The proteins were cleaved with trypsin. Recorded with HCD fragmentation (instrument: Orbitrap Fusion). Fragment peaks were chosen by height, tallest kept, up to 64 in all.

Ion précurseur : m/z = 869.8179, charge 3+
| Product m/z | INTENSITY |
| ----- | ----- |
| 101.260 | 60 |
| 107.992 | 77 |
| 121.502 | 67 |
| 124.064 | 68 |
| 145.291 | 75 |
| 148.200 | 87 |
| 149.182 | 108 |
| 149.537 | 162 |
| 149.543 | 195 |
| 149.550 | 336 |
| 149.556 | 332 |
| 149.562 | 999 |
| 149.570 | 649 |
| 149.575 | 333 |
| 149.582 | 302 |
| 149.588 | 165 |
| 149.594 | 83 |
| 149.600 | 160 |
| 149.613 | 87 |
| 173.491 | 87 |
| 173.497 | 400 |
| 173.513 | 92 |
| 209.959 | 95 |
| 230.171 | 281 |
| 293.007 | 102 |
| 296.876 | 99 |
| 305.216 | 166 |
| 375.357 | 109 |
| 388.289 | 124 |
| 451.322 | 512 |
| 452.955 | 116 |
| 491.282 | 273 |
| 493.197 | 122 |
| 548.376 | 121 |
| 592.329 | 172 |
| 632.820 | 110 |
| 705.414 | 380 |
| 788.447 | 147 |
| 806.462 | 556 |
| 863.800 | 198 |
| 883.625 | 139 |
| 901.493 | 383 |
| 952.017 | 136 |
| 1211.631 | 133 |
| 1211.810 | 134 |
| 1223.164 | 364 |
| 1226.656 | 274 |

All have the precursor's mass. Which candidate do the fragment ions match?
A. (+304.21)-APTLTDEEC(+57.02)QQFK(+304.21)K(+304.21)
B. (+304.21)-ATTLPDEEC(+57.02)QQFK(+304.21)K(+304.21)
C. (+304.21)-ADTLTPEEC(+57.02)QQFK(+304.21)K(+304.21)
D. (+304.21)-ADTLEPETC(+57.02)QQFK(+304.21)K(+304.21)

C

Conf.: confident, 99%
Peak labels:
* 305.22 = whole tag
* 451.32 = y1
* 491.28 = b2
* 592.33 = b3
* 705.41 = b4
* 788.45 = y7++
* 806.46 = b5
* 883.63 = y2
* 901.49 = y9++
* 952.02 = y10++